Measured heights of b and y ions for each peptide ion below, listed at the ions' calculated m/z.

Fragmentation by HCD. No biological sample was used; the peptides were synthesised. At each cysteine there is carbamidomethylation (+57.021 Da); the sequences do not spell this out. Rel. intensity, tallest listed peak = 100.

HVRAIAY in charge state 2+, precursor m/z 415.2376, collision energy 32
182.081=100 = y1
232.640=37 = b4^2
237.135=17 = b2
253.118=21 = y2
289.182=61 = b5^2
324.701=36 = b6^2
393.236=11 = b3
464.273=26 = b4
577.357=50 = b5
593.341=44 = y5
648.394=42 = b6
692.409=90 = y6

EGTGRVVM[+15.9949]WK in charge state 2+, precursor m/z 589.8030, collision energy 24
147.113=36 = y1
187.071=2 = b2
333.192=45 = y2
423.711=12 = b8^2
446.247=3 = y7^2
480.228=23 = y3
496.771=6 = y8^2
501.242=5 = b5
516.750=6 = b9^2
525.282=100 = y9^2
579.296=9 = y4
600.310=6 = b6
678.364=4 = y5
699.378=27 = b7
846.414=59 = b8
891.487=5 = y7
1032.493=38 = b9

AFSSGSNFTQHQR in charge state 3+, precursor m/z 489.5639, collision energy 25
175.119=1 = y1
219.113=12 = b2
303.178=3 = y2
306.145=2 = b3
440.236=4 = y3
465.731=2 = y7^2
509.247=4 = y8^2
537.757=14 = y9^2
568.295=3 = y4
581.273=19 = y10^2
624.789=100 = y11^2
669.343=6 = y5
698.324=4 = y12^2
816.411=3 = y6
930.454=2 = y7
1074.508=1 = y9

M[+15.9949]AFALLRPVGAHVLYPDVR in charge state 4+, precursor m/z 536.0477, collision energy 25
175.119=7 = y1
219.080=21 = b2
243.637=5 = y4^2
274.187=100 = y2
366.148=11 = b3
427.569=9 = b12^3
460.592=24 = b13^3
486.267=31 = y4
493.612=11 = y13^3
498.287=8 = b14^3
508.292=5 = b9^2
531.307=21 = y14^3
536.802=49 = b10^2
552.641=7 = b15^3
569.002=15 = y15^3
592.681=32 = y16^3
623.334=16 = b17^3
640.850=16 = b12^2
641.704=41 = y17^3
649.330=27 = y5
661.864=9 = y12^2
665.383=27 = y18^3
690.384=5 = b13^2
739.915=9 = y13^2
746.927=8 = b14^2
762.414=33 = y6
861.483=16 = y7
1143.634=5 = b11

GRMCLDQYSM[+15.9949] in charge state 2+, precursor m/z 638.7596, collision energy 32
166.053=94 = y1
214.130=4 = b2
253.085=100 = y2
345.170=5 = b3
367.160=7 = b6^2
416.149=12 = y3
505.201=10 = b4
618.285=16 = b5
733.312=99 = b6
861.371=88 = b7
1024.434=53 = b8
1111.466=26 = b9

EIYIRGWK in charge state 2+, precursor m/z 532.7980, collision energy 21
147.113=20 = y1
243.134=38 = b2
390.214=6 = y3
406.197=9 = b3
411.735=39 = y6^2
468.277=31 = y7^2
546.315=14 = y4
659.399=19 = y5
822.462=100 = y6
918.483=26 = b7

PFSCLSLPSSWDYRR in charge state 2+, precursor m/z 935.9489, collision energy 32
175.119=91 = y1
245.128=40 = b2
332.160=41 = b3
492.191=41 = b4
494.283=100 = y3
533.757=15 = y8^2
590.299=9 = y9^2
605.275=21 = b5
609.310=7 = y4
633.815=10 = y10^2
692.307=25 = b6
770.372=10 = y12^2
795.390=6 = y5
805.391=28 = b7
813.888=40 = y13^2
882.422=9 = y6
887.422=25 = y14^2
1066.506=53 = y8
1179.591=7 = y9
1266.623=12 = y10
1377.614=13 = b12
1626.769=6 = y13
1696.779=15 = b14

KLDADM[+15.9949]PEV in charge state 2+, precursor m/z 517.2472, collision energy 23
118.086=16 = y1
242.186=3 = b2
247.129=3 = y2
344.182=42 = y3
345.660=15 = b6^2
357.213=3 = b3
394.186=5 = b7^2
428.250=3 = b4
458.708=33 = b8^2
491.217=3 = y4
543.277=8 = b5
690.313=100 = b6
787.365=5 = b7
792.308=1 = y7
916.408=35 = b8